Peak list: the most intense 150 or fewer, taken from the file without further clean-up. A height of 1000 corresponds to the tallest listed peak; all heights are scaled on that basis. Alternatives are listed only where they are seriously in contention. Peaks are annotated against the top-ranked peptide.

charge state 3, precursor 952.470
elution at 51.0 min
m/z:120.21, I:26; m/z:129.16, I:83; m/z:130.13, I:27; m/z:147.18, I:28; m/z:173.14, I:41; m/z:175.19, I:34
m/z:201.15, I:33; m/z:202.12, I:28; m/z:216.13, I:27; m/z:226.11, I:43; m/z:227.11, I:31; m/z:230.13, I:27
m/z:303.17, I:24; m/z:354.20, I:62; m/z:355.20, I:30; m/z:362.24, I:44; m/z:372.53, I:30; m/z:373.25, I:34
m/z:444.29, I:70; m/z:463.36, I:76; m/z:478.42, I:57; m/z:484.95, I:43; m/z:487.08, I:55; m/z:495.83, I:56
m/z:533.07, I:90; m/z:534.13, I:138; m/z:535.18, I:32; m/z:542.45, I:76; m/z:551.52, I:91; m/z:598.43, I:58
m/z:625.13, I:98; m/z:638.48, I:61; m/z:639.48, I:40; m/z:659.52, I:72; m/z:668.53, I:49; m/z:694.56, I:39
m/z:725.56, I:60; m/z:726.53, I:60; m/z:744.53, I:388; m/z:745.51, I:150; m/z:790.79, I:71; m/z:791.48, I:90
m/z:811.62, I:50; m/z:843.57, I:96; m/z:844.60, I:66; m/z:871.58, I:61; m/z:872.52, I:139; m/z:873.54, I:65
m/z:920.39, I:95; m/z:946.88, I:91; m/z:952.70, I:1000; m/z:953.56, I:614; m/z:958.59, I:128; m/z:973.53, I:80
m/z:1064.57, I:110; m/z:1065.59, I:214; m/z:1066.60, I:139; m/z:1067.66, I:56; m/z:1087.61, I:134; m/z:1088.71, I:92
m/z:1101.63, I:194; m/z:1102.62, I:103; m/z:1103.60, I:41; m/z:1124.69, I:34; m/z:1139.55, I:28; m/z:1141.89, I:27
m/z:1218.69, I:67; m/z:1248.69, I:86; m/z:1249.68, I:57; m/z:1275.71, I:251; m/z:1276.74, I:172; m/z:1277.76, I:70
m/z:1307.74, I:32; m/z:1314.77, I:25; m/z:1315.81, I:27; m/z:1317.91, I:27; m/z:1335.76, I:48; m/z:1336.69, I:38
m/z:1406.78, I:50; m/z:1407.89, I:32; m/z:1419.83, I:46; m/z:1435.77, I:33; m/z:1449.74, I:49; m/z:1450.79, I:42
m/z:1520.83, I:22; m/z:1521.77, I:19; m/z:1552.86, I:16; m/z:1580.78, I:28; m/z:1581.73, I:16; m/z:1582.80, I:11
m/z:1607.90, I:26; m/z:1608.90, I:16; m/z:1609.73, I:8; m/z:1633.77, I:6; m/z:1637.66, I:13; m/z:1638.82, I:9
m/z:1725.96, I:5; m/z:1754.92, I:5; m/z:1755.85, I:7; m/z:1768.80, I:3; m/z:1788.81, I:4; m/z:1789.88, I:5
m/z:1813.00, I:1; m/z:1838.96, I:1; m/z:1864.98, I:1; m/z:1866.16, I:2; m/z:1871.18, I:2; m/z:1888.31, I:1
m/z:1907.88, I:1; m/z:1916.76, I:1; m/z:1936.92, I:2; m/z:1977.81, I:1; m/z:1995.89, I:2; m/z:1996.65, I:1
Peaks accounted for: y1 +K = 147.18, y3 +SK = 362.24, y4 +T = 463.36, y7 +PLA = 744.53, y8 +V = 843.57, y9 +D = 958.59, y10 +E = 1087.61, y11 +M = 1218.69, y12 +G = 1275.71, y12++ = 638.48, y13 +M = 1406.78, y14 +N = 1520.83, y15 +S = 1607.90, y16 +F = 1754.92, b2 +SL = 201.15, b4 +SR = 444.29, b8 = 872.52, b9 +T = 973.53, b10 +Q = 1101.63, b10++ = 551.52, b11 +F = 1248.69, b11++ = 625.13, b12 +S = 1335.76, b12++ = 668.53, b13 +N = 1449.74, b13++ = 725.56, b14 +M = 1580.78, b14++ = 790.79, b15 +G = 1637.66, b16 +M = 1768.80, y1-H2O = 129.16, y7-H2O = 726.53, a2 = 173.14, a12 = 1307.74, precursor-H2O+++ = 946.88, immonium F = 120.21, y7 iso1 = 745.51, y8 iso1 = 844.60, b8 iso1 = 873.54, y10 iso1 = 1088.71, b10 iso1 = 1102.62, b11 iso1 = 1249.68, y12 iso1 = 1276.74, b12 iso1 = 1336.69, y13 iso1 = 1407.89, b13 iso1 = 1450.79, y14 iso1 = 1521.77, b14 iso1 = 1581.73, y15 iso1 = 1608.90, b15 iso1 = 1638.82, y16 iso1 = 1755.85
Sequence: SLSRPTTETQFSNMGMEDVPLATSKK
Chance of being right: 99%
Also possible: none in contention
Molecular formula: C120H199N33O43S2; Explained intensity: 48%; Bond coverage: 17 of 25; Protein's organism: Homo sapiens

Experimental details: Organism: Homo sapiens. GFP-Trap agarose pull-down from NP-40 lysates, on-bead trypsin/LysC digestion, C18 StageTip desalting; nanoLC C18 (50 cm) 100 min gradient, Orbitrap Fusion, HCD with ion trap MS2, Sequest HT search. Recorded for this sample: strain: HEK293T; material: cells; extract: GFP-Trap immunoprecipitate, on-bead tryptic digest. Protease: trypsin. Data were collected with HCD fragmentation on Orbitrap Fusion. Fragments were measured at unit resolution, so match them within 0.5 m/z.